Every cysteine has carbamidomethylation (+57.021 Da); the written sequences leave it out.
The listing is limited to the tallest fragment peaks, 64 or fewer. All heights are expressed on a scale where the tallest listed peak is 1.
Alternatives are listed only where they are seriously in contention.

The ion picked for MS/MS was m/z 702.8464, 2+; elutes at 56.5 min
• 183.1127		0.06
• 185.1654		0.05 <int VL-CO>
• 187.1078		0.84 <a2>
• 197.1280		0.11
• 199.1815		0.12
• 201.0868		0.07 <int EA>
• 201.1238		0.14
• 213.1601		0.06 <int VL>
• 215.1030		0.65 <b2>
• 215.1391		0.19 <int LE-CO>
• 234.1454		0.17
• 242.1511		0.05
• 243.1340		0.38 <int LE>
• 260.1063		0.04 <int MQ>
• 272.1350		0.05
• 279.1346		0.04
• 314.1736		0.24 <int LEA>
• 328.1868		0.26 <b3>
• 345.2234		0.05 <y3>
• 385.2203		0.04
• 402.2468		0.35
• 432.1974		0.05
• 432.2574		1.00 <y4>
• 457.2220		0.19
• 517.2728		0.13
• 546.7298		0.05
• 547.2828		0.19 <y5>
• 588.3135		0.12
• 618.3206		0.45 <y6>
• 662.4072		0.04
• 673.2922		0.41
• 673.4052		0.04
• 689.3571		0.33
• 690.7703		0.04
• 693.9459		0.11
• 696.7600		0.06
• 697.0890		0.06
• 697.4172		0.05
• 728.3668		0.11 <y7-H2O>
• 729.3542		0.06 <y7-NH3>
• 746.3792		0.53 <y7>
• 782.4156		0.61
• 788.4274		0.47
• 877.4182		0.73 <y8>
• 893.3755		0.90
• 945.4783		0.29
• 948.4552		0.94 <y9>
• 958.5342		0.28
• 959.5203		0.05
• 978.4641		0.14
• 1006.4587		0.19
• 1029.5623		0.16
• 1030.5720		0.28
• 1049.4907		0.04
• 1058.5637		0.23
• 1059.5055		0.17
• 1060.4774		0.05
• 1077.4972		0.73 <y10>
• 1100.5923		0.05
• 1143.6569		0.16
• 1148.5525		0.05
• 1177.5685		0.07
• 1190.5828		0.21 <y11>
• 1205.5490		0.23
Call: DVLEAMQADSGIR
Match confidence: 0.99
Modified residues: none
Precursor error: +4.8 ppm
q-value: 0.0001
Observed mass: 1403.678 Da

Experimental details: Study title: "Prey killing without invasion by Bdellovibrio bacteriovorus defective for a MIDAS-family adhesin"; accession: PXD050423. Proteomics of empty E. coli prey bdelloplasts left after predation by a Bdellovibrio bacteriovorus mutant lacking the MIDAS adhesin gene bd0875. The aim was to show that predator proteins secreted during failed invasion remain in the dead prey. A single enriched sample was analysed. The sample: organism: Escherichia coli prey with Bdellovibrio bacteriovorus predator; strain: B. bacteriovorus HD100 Δbd0875 on E. coli S17-1; material: empty bdelloplasts enriched by Percoll gradient; genotype: predator deletion of bd0875 (MIDAS adhesin). Proteins were cut into peptides with trypsin. Fragmentation: HCD; instrument: Q Exactive.